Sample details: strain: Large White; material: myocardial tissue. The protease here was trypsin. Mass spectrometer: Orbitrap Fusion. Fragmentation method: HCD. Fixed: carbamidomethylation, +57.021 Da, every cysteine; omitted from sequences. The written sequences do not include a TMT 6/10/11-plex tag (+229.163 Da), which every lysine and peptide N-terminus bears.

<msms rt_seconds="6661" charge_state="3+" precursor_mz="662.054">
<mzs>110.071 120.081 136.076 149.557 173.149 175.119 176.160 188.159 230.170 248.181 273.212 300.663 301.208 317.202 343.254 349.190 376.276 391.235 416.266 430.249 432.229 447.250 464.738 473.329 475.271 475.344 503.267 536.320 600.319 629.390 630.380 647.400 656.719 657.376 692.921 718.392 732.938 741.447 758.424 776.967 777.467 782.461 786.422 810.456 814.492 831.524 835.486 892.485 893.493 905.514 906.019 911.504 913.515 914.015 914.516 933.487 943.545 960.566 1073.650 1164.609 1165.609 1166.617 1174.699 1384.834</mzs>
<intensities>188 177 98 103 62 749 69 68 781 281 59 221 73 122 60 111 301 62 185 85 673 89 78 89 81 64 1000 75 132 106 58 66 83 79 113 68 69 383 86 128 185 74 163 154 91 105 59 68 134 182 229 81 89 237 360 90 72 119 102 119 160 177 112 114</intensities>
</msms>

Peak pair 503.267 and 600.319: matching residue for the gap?
They sit 97.052 apart, and that matches proline (P) (residue mass 97.053).

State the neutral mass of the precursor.
(m/z − 1.00728) × 3 = 1983.140 Da.

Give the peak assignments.
175.119 is y1, 647.400 is y3, 831.524 is y5, 416.266 is y5(2+), 960.566 is y6, 1073.650 is y7, 1174.699 is y8, 1384.834 is y10, 692.921 is y10(2+), 741.447 is y11(2+), 776.967 is y12(2+), 317.202 is b1, 432.229 is b2, 503.267 is b3, 600.319 is b4, 810.456 is b6, 911.504 is b7, 905.514 is b13(2+), 629.390 is y3-18, 630.380 is y3-17, 814.492 is y5-17, 943.545 is y6-17, 732.938 is y11-17(2+), 893.493 is b7-18, 475.271 is a3, 782.461 is a6, 230.170 is tag ion, 777.467 is y12(2+)+i, 906.019 is b13(2+)+i

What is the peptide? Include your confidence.
SDAPPLTLEAIKDR - confident

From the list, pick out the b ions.
b1, b2, b3, b4, b6, b7 and b13.

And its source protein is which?
Acyl carrier protein (A0A8D1WW27), residues 117 to 130 (not unique: other genes encoding it, 3).